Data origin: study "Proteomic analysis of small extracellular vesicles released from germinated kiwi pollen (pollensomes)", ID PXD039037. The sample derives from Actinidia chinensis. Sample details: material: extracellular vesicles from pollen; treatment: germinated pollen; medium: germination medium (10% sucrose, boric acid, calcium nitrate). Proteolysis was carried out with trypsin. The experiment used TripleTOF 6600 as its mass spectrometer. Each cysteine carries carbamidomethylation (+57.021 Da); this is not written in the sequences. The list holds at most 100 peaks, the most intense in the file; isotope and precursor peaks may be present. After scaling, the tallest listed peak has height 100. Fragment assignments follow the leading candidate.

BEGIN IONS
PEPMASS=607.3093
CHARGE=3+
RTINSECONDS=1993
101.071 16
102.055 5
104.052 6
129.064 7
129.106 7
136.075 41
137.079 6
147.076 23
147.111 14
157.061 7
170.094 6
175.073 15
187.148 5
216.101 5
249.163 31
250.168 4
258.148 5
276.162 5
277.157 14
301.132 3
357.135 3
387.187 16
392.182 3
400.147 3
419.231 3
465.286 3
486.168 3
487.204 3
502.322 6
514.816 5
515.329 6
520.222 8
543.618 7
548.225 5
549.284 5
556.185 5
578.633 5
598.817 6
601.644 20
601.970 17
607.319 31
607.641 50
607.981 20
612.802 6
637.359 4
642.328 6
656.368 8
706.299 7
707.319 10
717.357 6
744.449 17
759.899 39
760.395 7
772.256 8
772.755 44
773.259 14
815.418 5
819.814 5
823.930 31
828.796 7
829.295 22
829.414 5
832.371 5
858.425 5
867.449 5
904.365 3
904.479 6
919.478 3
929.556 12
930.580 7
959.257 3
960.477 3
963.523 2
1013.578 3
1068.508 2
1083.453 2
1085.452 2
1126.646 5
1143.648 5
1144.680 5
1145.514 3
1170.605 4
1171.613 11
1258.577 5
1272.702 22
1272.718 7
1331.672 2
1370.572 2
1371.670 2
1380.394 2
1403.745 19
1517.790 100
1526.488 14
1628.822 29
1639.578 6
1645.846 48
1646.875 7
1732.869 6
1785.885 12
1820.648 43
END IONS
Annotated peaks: y1 147.111 | y3++ 187.148 | y4 502.322 | y6 744.449 | y8 929.556 | y8++ 465.286 | y9++ 514.816 | y10 1143.648 | y11 1272.702 | y12 1403.745 | y13 1517.790 | y14 1645.846 | y14+++ 549.284 | y15 1732.869 | b2 175.073 | y10-NH3 1126.646 | y14-NH3 1628.822 | y15-NH3++ 858.425 | b2-H2O 157.061 | b4-NH3 400.147 | a2 147.076 | parent-NH3+++ 601.644 | imm. Q 101.071 | imm. E 102.055 | imm. M 104.052
Sequence: SSQNMEDVGKELELIK
Assignment confidence: very strong
Backbone bonds with an ion: 12 of 15
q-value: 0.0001
Source protein: Sorbitol dehydrogenase (CEY00_Acc02704, A0A2R6RQW4)
Location: 232-247
Measured neutral mass: 1818.906 Da